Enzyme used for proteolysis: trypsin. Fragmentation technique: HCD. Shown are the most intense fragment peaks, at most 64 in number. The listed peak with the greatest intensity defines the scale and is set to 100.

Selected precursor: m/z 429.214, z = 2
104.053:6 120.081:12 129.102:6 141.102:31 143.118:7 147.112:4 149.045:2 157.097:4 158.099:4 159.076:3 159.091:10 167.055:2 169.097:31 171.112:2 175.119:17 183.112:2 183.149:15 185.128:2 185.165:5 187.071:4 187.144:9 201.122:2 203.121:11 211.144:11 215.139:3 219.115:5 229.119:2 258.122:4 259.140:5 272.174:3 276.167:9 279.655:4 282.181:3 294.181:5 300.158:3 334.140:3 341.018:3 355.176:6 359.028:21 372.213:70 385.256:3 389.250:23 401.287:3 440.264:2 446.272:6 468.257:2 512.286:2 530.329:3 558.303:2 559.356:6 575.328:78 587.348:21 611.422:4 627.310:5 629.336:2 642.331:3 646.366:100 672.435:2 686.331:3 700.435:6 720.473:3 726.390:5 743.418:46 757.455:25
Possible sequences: {"MVDAFFK": 0.85}
Modified residues: none
Elemental formula: C41H60N8O10S
Calculated mass: 856.4153 Da
Intensity explained: 7%
Bond coverage: 4 of 6
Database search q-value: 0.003
From protein: Putative glycosyltransferase 6 domain-containing protein 1 (GLT6D1, Q7Z4J2)
Location: 114-120
Taxon: Homo sapiens
Precursor neutral mass: 856.413 Da
Termini: one end was not made by the enzyme
Stretches of unproven order: M1-V2, A4-F5
Labelled peaks:
104.053 6 imm. M
120.081 12 imm. F
129.102 6 y1-H2O
141.102 31 unknown
143.118 7 unknown
147.112 4 y1
149.045 2 unknown
157.097 4 unknown
158.099 4 unknown
159.076 3 unknown
159.091 10 unknown
167.055 2 unknown
169.097 31 unknown
171.112 2 unknown
175.119 17 unknown
183.112 2 unknown
183.149 15 unknown
185.128 2 unknown
185.165 5 unknown
187.071 4 unknown
187.144 9 unknown
201.122 2 unknown
203.121 11 a2
211.144 11 unknown
215.139 3 unknown
219.115 5 unknown
229.119 2 unknown
258.122 4 unknown
259.140 5 unknown
272.174 3 unknown
276.167 9 unknown
279.655 4 unknown
282.181 3 unknown
294.181 5 y2
300.158 3 unknown
334.140 3 unknown
341.018 3 unknown
355.176 6 unknown
359.028 21 unknown
372.213 70 unknown
385.256 3 unknown
389.250 23 unknown
401.287 3 unknown
440.264 2 unknown
446.272 6 unknown
468.257 2 unknown
512.286 2 y4
530.329 3 unknown
558.303 2 unknown
559.356 6 unknown
575.328 78 unknown
587.348 21 unknown
611.422 4 unknown
627.310 5 y5
629.336 2 unknown
642.331 3 unknown
646.366 100 unknown
672.435 2 unknown
686.331 3 unknown
700.435 6 unknown
720.473 3 unknown
726.390 5 unknown
743.418 46 unknown
757.455 25 unknown